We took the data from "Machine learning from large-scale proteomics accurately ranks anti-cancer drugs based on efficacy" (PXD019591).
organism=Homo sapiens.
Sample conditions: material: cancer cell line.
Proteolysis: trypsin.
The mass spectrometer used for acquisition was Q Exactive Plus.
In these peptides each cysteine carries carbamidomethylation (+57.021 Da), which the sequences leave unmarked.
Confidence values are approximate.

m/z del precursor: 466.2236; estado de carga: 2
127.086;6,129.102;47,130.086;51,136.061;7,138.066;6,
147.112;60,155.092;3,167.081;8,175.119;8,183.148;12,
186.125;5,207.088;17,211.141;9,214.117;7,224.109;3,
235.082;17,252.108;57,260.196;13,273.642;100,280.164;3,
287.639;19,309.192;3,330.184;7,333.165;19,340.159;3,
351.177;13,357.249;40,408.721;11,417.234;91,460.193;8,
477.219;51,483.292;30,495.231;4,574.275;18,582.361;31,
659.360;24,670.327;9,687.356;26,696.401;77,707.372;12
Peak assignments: 129.10 is y1-H2O, 130.09 is y1-NH3, 147.11 is y1, 183.15 is int. PL-CO, 186.13 is int. NV-CO, 211.14 is int. PL, 214.12 is int. NV, 235.08 is b2-NH3, 252.11 is b2, 260.20 is y2, 287.64 is b6-H3PO4++, 333.17 is b3-H2O, 351.18 is b3, 357.25 is y3, 417.23 is parent-H3PO4++, 477.22 is b5-H3PO4, 483.29 is y5-H3PO4, 574.28 is b6-H3PO4, 582.36 is y6-H3PO4, 687.36 is b7-H3PO4, 696.40 is y7-H3PO4
Call: HNVGS(ph)PLK (prob. 0.99)
PTMs: phosphorylation on S5
Formula: C37H63N12O14P
Error: +0.2 ppm
Bond coverage: 5 of 7
Protein match: DNA mismatch repair protein Msh6 (MSH6, P52701)
Residues: 826-833
Observed mass: 930.433 Da
Cleavage: one end was not made by the enzyme
Residues whose order the peaks leave open: H1-N2, G4-S5